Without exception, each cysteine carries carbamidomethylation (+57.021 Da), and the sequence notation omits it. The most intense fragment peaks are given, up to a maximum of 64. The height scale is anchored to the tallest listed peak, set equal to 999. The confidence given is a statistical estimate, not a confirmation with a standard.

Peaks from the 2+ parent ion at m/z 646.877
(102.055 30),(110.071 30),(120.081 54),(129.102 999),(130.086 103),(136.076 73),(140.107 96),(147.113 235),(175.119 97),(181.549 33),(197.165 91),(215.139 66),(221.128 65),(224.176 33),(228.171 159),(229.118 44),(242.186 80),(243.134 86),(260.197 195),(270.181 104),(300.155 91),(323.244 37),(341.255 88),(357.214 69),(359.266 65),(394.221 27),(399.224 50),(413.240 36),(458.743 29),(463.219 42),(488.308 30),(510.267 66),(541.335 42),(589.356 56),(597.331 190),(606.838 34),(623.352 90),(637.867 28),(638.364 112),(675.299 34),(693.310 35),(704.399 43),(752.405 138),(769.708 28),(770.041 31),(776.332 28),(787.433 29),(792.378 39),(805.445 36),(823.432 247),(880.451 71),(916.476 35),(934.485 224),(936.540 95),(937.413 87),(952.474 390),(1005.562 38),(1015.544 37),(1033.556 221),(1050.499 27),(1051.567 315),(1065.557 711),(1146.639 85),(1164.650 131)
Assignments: 147.113 y1; 260.197 y2; 359.266 y3; 488.308 y4; 589.356 y5; 936.540 y7; 1051.567 y8; 1164.650 y9; 242.186 b2; 357.214 b3; 541.335 b4; 704.399 b5; 805.445 b6; 934.485 b7; 1033.556 b8; 1146.639 b9; 129.102 y1-H2O; 130.086 y1-NH3; 341.255 y3-H2O; 224.176 b2-H2O; 787.433 b6-H2O; 394.221 b6-H2O 2+; 916.476 b7-H2O; 458.743 b7-H2O 2+; 1015.544 b8-H2O; 1005.562 a8; 637.867 precursor-H2O 2+; 638.364 precursor-NH3 2+; 413.240 int IDK[Propionyl]; 463.219 int DK[Propionyl]Y; 102.055 imm. E; 136.076 imm. Y
Assignment: KIDK[Propionyl]YTEVLK, probability 90%
Modifications: propionylation on K4 | Backbone bonds with an ion: 9 of 9 | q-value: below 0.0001 | From protein: Large ribosomal subunit protein uL13 (RPL13A, P40429) | Taxon: Homo sapiens | Stretches of unproven order: none

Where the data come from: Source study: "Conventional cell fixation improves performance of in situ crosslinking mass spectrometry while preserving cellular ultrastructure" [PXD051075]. The study covers Escherichia coli and Homo sapiens. Recorded for this sample: strain: A549; material: cells; treatment: 4% formaldehyde fixation; dose: 1 mM labeling reagent; time: 30 min labeling; medium: Ham's F-12K with 10% FBS. Proteins were subjected to digestion with trypsin. Instrument used: Orbitrap Eclipse. Fragmentation used: HCD.